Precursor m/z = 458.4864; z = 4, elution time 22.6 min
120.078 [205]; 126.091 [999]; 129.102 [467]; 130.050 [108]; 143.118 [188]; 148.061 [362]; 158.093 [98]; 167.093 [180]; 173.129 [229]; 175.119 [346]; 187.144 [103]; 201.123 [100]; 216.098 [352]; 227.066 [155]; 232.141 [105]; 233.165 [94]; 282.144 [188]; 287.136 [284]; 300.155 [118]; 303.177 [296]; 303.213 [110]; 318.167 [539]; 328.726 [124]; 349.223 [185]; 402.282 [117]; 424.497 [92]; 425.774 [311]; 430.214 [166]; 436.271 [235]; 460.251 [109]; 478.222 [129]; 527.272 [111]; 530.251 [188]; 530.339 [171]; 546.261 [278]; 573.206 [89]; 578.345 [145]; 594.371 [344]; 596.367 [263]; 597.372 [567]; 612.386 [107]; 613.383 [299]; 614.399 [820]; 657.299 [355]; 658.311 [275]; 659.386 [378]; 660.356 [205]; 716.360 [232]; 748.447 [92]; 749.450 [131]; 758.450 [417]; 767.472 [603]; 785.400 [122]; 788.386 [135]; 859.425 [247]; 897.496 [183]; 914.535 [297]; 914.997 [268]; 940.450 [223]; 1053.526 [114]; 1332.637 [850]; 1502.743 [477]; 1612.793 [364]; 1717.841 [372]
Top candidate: ISQAVH[+57.0215]AAHAEINEAGR
Probability correct: 35%
Runners-up: ISQAVHAAH[+57.0215]AEINEAGR (35%); something unlisted (30%)
Too few site-determining ions to place the modification firmly.
Fragment matches, taking the likeliest candidate: 1332.637: y12, 1502.743: y14, 1717.841: y16, 1612.793: y15-H2O, 175.119: y1, 303.177: y3, 287.136: int SQA, 546.261: y5, 658.311: y12-NH3^2+, 859.425: y8, 716.360: y13^2+, 173.129: a2, 430.214: y8^2+, 788.386: y7, 232.141: y2, 201.123: b2, 158.093: y1-NH3

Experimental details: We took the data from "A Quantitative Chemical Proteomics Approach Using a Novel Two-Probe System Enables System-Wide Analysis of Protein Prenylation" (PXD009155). The study's record names Homo sapiens and Mus musculus. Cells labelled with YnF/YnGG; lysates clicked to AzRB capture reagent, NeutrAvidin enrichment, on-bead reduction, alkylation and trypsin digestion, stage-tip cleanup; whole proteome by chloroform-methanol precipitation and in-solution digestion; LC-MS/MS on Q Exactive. Digestion enzyme: trypsin. Instrument of acquisition: Q Exactive.